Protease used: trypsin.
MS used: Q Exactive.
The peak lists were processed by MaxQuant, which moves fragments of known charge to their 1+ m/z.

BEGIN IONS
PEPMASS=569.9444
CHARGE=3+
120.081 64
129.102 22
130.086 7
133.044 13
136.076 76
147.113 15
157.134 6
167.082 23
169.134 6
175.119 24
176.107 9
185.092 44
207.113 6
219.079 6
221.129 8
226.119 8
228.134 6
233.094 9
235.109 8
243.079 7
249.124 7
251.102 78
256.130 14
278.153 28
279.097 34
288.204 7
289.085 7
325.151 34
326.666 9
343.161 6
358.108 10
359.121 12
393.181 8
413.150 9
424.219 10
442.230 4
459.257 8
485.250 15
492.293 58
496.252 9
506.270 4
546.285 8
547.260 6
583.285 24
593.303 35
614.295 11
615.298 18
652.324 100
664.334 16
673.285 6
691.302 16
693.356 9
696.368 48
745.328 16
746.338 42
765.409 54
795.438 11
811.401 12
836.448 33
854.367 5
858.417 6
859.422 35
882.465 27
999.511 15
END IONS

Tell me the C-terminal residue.
Arginine, R.

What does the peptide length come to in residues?
The peptide is 15 residues long.

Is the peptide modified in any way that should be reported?
Yes, the peptide bears carbamidomethylation on C11.

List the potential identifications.
FTGNSTTYALC(+57.02)GFLR
Match confidence: almost certain

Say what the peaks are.
| m/z | ion |
|---|---|
| 175.119 | y1 |
| 288.204 | y2 |
| 492.293 | y4 |
| 652.324 | y5 |
| 326.666 | y5 2+ |
| 765.409 | y6 |
| 836.448 | y7 |
| 999.511 | y8 |
| 249.124 | b2 |
| 691.302 | b7-H2O |
| 854.367 | b8-H2O |
| 221.129 | a2 |
| 278.153 | a3 |
| 120.081 | Imm-F |
| 133.044 | Imm-C(cam) |
| 136.076 | Imm-Y |

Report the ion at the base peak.
For m/z 652.324, the assignment is y5: the last 5 residues (CGFLR), charge 1+.

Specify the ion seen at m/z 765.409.
Ion: y6. m/z: 765.409. Corresponds to the last 6 residues (LCGFLR), charge 1+.